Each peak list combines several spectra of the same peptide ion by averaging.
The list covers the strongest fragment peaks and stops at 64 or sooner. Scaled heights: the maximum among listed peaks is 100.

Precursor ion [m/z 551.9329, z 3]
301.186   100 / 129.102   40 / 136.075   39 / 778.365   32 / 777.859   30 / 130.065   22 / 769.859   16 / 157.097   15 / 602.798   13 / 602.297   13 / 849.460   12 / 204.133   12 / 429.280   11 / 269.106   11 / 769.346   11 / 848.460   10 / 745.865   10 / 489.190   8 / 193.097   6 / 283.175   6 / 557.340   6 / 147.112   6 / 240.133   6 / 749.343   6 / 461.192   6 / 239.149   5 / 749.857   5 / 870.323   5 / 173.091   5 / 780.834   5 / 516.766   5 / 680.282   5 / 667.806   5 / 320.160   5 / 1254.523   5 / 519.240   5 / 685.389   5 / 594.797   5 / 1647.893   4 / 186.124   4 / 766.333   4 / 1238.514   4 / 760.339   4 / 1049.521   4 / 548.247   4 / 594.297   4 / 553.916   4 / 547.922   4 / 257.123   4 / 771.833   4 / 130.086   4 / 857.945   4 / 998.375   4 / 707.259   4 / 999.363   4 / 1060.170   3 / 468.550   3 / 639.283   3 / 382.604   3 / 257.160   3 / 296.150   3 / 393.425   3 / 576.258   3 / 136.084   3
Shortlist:
* VGYM(+15.99)HW(+15.99)YQQKPGK, 0.45
* VGYMH(+15.99)W(+15.99)YQQKPGK, 0.30
* VGYM(+15.99)H(+15.99)WYQQKPGK, 0.25
Peak labels, assuming the first: a_2+ = 129.10, y_1-NH3+ = 130.09, imm Y = 136.08, y_1+ = 147.11, b_2+ = 157.10, y_2-H2O+ = 186.12, y_2+ = 204.13, QQ internal = 257.12, QK internal = 257.16, y_3-H2O+ = 283.18, y_3+ = 301.19, b_3+ = 320.16, y_4+ = 429.28, y_5+ = 557.34, y_9++ = 594.30, y_9++ iso1 = 594.80, y_12-CH4SO++ = 745.87, y_11++ = 749.34, y_11++ iso1 = 749.86, y_12-NH3++ = 769.35, y_12-NH3++ iso1 = 769.86, y_12++ = 777.86, y_12++ iso1 = 778.37, y_7+ = 848.46

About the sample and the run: Fragmentation mode: HCD.